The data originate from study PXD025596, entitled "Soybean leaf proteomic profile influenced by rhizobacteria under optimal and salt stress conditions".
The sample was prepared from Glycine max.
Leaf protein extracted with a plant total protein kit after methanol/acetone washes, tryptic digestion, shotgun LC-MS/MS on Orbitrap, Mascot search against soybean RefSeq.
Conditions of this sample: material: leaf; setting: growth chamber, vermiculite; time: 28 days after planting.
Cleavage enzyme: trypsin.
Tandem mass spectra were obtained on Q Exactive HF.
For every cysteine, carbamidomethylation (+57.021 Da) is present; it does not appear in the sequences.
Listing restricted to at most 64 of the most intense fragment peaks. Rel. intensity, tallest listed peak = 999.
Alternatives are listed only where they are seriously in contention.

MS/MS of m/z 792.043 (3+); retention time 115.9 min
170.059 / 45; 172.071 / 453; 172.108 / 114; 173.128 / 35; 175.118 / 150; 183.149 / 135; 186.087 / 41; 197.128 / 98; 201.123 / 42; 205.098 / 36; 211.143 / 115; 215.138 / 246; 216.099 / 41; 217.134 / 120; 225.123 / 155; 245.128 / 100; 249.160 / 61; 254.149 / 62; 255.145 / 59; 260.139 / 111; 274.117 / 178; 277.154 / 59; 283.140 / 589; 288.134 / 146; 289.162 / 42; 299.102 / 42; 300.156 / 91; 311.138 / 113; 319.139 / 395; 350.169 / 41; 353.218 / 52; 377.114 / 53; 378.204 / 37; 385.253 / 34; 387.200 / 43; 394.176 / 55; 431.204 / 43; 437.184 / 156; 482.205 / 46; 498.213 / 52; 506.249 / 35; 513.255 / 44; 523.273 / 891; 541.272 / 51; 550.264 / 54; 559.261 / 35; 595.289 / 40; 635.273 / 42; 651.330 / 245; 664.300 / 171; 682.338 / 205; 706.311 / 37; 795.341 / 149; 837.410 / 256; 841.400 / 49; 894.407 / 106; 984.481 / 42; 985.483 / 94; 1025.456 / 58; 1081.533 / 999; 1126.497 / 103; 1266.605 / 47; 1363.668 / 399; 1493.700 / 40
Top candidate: GNFYLTWEPGQPFWQPHNR, 0.99
Mods: none
Matched intensity: 70%
Backbone bonds with an ion: 13 of 18
Source protein: Photosystem II stability/assembly factor (LOC100805606, I1LPJ4)
Residues: 257-275
Precursor neutral mass: 2373.107 Da
Peak annotations: 172.071 (b2); 175.118 (y1); 186.087 (internal GQ); 197.128 (internal LT-H2O); 205.098 (y3-NH3^2+); 215.138 (internal LT); 217.134 (internal PF-CO); 245.128 (internal PF); 249.160 (internal YL-CO); 260.139 (internal TW-CO); 277.154 (internal YL); 283.140 (internal PGQ); 288.134 (internal TW); 289.162 (y2); 311.138 (internal FY); 319.139 (b3); 378.204 (internal YLT); 431.204 (internal PFW); 482.205 (b4); 506.249 (y4-NH3); 523.273 (y4); 541.272 (y8^2+); 595.289 (b5); 651.330 (y5); 682.338 (y11^2+); 837.410 (y6); 984.481 (y7); 1081.533 (y8); 1266.605 (y10); 1363.668 (y11)